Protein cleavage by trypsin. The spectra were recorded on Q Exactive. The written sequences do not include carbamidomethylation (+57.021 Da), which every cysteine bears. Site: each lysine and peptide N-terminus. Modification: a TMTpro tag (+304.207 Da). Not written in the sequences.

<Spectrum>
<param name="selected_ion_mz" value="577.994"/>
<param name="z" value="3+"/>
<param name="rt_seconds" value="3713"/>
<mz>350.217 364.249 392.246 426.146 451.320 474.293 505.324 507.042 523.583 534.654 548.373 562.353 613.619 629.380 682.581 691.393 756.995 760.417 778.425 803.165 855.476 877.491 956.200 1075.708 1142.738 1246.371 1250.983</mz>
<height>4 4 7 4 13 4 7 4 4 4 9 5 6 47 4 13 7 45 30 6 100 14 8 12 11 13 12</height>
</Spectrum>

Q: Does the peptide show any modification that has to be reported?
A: Negative.

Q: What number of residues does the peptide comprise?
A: 13 residues long.

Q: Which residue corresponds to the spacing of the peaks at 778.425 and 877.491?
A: Gap of 99.066 observed, consistent with residue mass 99.068 for valine (V).

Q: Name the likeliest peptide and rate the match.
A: SIGESVPEPRIIM - high, 99%

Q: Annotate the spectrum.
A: 364.249 [a1+], 392.246 [b1+], 562.353 [b3+], 629.380 [y5+], 691.393 [b4+], 760.417 [b5-H2O+], 778.425 [b5+], 855.476 [y7+], 877.491 [b6+]

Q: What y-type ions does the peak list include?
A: y5 and y7.

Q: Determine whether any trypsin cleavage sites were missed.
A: 1 (after R10).